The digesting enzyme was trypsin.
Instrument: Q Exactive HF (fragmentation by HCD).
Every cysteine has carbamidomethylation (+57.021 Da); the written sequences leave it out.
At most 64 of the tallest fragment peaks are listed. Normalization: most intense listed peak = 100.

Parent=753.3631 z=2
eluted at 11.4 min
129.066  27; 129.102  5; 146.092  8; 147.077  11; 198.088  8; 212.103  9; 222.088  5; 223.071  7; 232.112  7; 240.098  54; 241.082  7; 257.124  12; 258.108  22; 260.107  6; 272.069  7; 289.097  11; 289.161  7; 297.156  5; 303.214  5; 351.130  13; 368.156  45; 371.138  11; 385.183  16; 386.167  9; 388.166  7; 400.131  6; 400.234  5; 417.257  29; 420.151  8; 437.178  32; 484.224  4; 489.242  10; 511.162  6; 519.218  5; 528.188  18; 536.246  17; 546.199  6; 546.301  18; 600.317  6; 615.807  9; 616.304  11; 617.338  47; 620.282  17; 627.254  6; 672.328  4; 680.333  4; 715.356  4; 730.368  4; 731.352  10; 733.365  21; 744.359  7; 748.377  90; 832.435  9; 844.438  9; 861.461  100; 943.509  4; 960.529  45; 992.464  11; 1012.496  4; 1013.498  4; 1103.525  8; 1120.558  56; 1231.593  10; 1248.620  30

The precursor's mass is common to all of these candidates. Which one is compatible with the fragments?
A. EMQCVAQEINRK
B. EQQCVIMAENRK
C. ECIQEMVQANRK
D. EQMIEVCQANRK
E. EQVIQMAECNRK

B, namely EQQCVIMAENRK. Counting the matched b and y ions gives 2 for A, 12 for B, 2 for C, 4 for D and 4 for E.

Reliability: 99%
Matched peaks:
| m/z | ion |
|---|---|
| 129.102 | y1-H2O |
| 232.112 | internal CV-CO |
| 240.098 | b2-H2O |
| 241.082 | b2-NH3 |
| 257.124 | internal QQ |
| 258.108 | b2 |
| 260.107 | internal CV |
| 289.097 | internal QC |
| 303.214 | y2 |
| 368.156 | b3-H2O |
| 386.167 | b3 |
| 388.166 | internal QCV |
| 400.234 | y3-NH3 |
| 417.257 | y3 |
| 528.188 | b4-H2O |
| 546.199 | b4 |
| 546.301 | y4 |
| 615.807 | y10-H2O 2+ |
| 616.304 | y10-NH3 2+ |
| 617.338 | y5 |
| 627.254 | b5-H2O |
| 680.333 | y11-NH3 2+ |
| 730.368 | y6-H2O |
| 731.352 | y6-NH3 |
| 744.359 | p-H2O 2+ |
| 748.377 | y6 |
| 844.438 | y7-NH3 |
| 861.461 | y7 |
| 943.509 | y8-NH3 |
| 960.529 | y8 |
| 1103.525 | y9-NH3 |
| 1120.558 | y9 |
| 1231.593 | y10-NH3 |
| 1248.620 | y10 |